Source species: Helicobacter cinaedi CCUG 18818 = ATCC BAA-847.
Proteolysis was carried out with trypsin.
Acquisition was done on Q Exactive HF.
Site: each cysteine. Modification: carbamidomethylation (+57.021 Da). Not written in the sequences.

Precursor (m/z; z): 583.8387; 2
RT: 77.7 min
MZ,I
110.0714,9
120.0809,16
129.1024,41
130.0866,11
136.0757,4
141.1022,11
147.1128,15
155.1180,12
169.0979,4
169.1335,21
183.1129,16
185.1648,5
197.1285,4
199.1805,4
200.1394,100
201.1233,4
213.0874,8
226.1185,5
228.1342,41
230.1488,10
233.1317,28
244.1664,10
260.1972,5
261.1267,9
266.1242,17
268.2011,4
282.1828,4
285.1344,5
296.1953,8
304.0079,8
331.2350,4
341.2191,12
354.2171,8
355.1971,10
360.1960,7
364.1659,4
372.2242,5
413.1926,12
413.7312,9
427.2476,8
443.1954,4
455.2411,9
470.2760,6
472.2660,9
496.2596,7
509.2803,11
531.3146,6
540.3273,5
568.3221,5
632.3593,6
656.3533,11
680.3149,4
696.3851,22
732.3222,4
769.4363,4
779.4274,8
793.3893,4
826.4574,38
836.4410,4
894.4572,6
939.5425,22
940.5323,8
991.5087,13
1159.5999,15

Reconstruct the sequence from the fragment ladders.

In neutral form, the 2+ precursor at m/z 583.8387 has a mass of 1165.663 Da.

y series (read from the C-terminus; start 19.018, water plus a proton):
y1 147.1128: +128.0950 = K
y2 244.1664: +97.0536 = P
y3 372.2242: +128.0578 = Q
y4 509.2803: +137.0561 = H
y5 656.3533: +147.0730 = F
y6 769.4363: +113.0830 = L/I
y7 826.4574: +57.0211 = G
y8 939.5425: +113.0851 = L/I
Last y ion to whole peptide (MH+): 227.13 = a gap (could be A + R, or L/I + N, or Q + V, in either order)

b series from the N-terminal end, starting value H+ (1.007):
b2 228.1342: +227.1269 = a gap (could be A + R, or L/I + N, or Q + V, in either order)
b3 341.2191: +113.0849 = L/I

So far the sequence reads <gap 227.1269>LGLFHQPK, with masses in place of the unread parts. Each L may be isoleucine.

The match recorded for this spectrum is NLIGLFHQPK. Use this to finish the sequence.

The gap of 227.1269 is NL, calculated 227.127.
Calculated mass 1165.661 Da; observed 1165.663 Da.

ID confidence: 0.99
Peak assignments: {"imm. H": 110.0714, "imm. F": 120.0809, "y1-H2O": 129.1024, "y1-NH3": 130.0866, "y1": 147.1128, "a2": 200.1394, "int(QP)": 226.1185, "b2": 228.1342, "y2": 244.1664, "int(HQ)": 266.1242, "int(FH)": 285.1344, "b3": 341.2191, "y3-NH3": 355.1971, "y3": 372.2242, "int(FHQ)": 413.1926, "y7++": 413.7312, "int(GLFH)": 455.2411, "y8++": 470.2760, "y4": 509.2803, "y5": 656.3533, "y6": 769.4363, "y7": 826.4574, "y8": 939.5425}
Another precursor seems to contribute: M(ox)LVTKPAPDFTAEAIK (3+), giving y2 260.1972, b2 261.1267, y3 331.2350, b3 360.1960, y5 531.3146, y6 632.3593, y7 779.4274, y8 894.4572, y9 991.5087, y11 1159.5999